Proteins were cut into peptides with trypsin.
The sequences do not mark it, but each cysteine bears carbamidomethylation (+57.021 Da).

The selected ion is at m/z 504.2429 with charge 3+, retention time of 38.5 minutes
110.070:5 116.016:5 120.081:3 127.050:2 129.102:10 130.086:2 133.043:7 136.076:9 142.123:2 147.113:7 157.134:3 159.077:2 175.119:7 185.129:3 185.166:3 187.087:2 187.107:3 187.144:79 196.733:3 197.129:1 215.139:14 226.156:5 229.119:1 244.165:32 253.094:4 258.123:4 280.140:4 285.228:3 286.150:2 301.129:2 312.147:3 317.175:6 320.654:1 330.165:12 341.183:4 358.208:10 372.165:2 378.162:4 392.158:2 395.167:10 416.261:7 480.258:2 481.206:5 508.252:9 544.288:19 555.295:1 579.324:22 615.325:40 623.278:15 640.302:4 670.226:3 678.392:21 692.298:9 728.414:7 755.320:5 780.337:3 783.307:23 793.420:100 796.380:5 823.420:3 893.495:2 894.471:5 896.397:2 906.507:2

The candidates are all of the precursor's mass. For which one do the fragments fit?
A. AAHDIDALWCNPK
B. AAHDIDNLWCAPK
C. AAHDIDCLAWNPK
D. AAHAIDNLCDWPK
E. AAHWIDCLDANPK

C; AAHDIDCLAWNPK. Matches among the b and y ions: 8 for A, 7 for B, 13 for C, 3 for D and 4 for E.

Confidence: 0.99
What each peak is:
y(5)	615.325
y(2)	244.165
b(7)	783.307
y(4)	544.288
b(6)	623.278
y(1)-H2O	129.102
b(4)	395.167
y(3)	358.208
b(5)	508.252
immonium C(cam)	133.043
y(6)	728.414
y(1)	147.113
immonium H	110.070
y(2)-H2O	226.156
internal HDID	481.206
b(3)	280.140
y(3)-NH3	341.183
y(1)-NH3	130.086
b(8)	896.397
internal AWN	372.165
b(7)²⁺	392.158
a(5)	480.258